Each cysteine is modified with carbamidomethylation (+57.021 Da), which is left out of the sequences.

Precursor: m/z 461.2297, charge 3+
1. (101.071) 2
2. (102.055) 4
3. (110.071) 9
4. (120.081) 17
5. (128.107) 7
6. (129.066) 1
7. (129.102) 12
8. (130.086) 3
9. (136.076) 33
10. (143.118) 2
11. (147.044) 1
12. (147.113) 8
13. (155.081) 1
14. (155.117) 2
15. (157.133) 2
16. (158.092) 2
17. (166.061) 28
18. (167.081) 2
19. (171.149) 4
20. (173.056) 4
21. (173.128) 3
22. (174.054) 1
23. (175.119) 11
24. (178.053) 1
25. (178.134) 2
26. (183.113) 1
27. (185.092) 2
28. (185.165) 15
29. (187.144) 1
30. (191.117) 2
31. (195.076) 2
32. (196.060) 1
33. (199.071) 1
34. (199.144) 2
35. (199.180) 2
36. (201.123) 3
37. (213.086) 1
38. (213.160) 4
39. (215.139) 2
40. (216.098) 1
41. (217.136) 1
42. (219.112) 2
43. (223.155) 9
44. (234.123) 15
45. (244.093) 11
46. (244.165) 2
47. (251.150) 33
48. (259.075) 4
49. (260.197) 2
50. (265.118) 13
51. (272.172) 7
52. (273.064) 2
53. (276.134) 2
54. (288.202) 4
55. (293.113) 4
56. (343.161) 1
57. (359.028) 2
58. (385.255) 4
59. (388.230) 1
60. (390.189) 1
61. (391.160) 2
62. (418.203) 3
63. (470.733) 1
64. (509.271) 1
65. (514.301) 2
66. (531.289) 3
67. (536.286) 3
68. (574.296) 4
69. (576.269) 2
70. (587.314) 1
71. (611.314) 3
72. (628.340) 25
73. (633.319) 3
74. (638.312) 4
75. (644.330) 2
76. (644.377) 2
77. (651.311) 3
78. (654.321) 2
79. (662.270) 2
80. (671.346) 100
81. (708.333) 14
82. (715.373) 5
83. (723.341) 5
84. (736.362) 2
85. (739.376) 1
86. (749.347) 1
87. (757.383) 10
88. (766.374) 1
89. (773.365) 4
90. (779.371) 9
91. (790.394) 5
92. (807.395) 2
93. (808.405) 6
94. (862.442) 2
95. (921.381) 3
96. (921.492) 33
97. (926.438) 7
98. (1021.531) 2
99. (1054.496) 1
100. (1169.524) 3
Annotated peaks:
ion	m/z
y1	147.113
y5	536.286
y6	651.311
y7	708.333
y8	779.371
y8^2+	390.189
y9	926.438
y11	1054.496
y12	1169.524
b2	213.160
y1-H2O	129.102
y1-NH3	130.086
y6-CH4SO	587.314
y8-CH4SO	715.373
y9-CH4SO	862.442
a2	185.165
immonium F	120.081
Proposed sequence: IVDGAFAGN[Deamidated]GGM[Oxidation]KK (prob. 90%)
Mods: deamidation on N9 and oxidation on M12
Elemental formula: C59H96N16O20S
Monoisotopic mass: 1380.6708 Da
Precursor mass error: -2.5 ppm
Share of listed intensity explained: 18%
Measured neutral mass: 1380.667 Da

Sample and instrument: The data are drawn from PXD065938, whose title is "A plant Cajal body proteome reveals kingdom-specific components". The sample under study is from Nicotiana benthamiana. Proteins were subjected to digestion with trypsin. Processing: isotope clusters collapsed and converted to charge 1; other peaks left as measured.